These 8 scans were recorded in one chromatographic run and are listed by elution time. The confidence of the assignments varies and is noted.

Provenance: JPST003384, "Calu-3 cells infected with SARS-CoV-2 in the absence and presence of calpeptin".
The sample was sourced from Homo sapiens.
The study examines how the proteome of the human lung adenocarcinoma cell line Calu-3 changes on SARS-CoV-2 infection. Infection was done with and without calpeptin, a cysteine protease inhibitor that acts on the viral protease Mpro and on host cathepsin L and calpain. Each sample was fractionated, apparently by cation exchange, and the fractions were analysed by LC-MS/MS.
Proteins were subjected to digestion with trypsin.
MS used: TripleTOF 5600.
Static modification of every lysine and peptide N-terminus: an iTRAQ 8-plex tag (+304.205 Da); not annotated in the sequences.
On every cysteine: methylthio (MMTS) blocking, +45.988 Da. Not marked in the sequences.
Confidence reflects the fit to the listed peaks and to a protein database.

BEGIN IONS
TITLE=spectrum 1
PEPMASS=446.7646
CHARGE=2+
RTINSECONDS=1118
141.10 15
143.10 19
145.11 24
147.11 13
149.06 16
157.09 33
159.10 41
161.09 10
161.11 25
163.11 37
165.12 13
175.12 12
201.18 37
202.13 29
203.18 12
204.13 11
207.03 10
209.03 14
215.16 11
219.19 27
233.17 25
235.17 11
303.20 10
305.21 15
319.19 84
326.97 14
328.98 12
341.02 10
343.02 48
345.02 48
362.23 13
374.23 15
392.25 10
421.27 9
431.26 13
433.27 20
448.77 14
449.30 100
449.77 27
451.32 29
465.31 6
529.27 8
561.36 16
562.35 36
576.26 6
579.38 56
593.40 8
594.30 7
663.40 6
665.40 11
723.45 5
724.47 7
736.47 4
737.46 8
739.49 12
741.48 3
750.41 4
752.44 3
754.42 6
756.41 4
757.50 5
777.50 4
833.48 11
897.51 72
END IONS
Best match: none found

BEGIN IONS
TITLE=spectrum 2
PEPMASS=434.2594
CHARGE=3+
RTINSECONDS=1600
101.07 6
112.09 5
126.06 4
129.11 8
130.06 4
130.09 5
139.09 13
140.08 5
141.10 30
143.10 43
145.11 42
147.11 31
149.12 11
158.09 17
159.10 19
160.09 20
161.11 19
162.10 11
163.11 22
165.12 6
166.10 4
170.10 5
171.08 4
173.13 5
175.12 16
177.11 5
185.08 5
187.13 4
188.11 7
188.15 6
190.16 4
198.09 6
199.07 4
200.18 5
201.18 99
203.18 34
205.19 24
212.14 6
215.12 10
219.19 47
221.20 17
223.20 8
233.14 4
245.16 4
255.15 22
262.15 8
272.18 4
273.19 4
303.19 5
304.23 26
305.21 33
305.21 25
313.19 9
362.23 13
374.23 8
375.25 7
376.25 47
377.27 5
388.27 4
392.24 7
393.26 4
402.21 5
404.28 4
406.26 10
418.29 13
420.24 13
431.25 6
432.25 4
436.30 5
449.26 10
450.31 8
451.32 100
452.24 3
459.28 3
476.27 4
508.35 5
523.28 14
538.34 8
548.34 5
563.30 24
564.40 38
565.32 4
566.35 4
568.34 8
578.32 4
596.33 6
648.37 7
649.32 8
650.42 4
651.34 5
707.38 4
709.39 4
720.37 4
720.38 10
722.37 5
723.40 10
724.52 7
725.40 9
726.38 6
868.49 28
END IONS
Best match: none found

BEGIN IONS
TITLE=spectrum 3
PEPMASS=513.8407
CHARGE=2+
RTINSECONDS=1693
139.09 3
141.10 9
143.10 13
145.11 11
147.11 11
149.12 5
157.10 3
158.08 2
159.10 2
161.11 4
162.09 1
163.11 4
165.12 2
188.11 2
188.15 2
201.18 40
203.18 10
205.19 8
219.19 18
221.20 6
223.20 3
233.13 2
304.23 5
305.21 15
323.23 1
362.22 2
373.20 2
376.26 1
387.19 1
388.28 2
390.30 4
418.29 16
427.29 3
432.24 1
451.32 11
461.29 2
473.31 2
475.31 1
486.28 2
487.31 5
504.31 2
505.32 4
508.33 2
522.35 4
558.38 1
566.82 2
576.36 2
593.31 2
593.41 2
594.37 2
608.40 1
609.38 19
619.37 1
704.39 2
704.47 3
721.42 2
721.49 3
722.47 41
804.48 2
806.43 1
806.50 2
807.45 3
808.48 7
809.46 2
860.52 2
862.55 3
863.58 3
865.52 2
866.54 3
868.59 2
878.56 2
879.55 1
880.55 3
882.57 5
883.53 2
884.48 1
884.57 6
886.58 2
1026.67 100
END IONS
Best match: unknown

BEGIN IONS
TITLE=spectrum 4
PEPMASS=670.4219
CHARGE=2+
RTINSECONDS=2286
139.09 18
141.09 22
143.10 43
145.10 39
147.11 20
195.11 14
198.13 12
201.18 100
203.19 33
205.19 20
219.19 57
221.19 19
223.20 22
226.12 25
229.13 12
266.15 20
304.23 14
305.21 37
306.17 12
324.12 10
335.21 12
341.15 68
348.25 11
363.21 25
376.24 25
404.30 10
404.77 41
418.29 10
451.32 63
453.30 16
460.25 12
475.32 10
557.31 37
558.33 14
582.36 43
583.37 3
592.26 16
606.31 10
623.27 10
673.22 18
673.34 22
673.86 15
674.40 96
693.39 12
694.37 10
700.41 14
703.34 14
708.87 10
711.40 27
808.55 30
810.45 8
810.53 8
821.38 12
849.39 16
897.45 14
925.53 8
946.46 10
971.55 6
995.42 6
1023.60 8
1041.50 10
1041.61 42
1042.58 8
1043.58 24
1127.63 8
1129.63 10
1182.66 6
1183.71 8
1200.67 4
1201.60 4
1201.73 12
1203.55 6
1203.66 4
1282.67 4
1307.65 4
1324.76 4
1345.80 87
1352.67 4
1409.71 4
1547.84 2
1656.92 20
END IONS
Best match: unassigned

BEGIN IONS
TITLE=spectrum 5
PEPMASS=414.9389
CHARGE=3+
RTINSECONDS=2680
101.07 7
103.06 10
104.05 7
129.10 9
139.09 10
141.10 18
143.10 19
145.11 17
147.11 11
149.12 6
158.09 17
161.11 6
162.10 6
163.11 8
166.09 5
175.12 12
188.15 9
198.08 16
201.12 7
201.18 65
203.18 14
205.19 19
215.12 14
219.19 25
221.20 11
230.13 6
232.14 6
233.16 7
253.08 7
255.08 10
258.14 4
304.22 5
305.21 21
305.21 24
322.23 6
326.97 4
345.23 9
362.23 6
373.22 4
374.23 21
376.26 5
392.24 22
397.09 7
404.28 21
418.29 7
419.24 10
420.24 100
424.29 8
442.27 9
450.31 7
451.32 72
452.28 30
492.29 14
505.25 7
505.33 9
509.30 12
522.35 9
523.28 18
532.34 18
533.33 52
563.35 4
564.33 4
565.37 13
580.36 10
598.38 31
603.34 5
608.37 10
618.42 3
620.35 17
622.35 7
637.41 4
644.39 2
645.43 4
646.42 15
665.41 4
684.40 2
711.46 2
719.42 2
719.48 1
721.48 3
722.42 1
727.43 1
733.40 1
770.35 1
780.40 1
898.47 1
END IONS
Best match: no confident match

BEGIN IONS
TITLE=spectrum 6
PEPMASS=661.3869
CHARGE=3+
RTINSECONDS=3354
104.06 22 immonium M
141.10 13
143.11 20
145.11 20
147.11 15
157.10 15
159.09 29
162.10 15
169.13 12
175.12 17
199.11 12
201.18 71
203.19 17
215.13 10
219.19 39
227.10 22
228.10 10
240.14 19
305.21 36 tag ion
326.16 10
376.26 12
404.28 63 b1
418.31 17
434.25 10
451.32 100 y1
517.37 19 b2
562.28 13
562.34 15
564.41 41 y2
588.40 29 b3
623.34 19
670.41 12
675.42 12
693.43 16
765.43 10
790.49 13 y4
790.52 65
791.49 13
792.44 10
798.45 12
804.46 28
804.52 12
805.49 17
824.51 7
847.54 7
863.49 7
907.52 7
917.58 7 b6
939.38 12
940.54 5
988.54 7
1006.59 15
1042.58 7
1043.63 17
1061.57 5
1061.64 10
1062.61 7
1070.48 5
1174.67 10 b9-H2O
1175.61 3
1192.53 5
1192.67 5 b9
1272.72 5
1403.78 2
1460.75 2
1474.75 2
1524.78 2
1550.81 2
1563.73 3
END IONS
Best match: VIASELGSMPELK
Chance of being right: 0.70
Other contenders: nothing close

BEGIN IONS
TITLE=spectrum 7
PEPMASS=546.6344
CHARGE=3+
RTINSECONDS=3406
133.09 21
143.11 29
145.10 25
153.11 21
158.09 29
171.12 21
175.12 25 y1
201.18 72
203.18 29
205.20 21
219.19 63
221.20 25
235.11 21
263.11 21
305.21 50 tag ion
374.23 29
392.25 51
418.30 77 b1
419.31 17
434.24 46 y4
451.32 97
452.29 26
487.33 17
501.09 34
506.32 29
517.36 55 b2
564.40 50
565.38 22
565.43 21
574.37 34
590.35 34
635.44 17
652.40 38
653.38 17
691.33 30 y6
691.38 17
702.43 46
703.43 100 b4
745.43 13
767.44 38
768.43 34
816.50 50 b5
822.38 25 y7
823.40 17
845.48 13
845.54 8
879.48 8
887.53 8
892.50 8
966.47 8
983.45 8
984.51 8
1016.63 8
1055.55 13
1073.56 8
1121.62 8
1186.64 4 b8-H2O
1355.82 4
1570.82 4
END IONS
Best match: LVGEIMQETGTR
Chance of being right: 0.80
Other contenders: nothing close

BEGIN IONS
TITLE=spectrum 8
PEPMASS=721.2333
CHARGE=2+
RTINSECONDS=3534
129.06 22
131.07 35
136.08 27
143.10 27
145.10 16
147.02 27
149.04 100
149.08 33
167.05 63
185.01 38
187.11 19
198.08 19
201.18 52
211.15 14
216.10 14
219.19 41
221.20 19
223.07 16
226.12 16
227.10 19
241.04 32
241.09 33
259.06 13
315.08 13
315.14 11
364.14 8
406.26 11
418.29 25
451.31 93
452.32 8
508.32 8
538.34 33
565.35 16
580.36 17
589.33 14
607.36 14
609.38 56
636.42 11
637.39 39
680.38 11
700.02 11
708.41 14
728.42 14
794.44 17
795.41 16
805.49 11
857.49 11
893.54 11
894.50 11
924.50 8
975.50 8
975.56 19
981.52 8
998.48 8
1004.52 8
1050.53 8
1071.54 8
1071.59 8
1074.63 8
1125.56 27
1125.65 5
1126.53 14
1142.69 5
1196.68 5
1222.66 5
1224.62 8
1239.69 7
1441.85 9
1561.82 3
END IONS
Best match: no confident match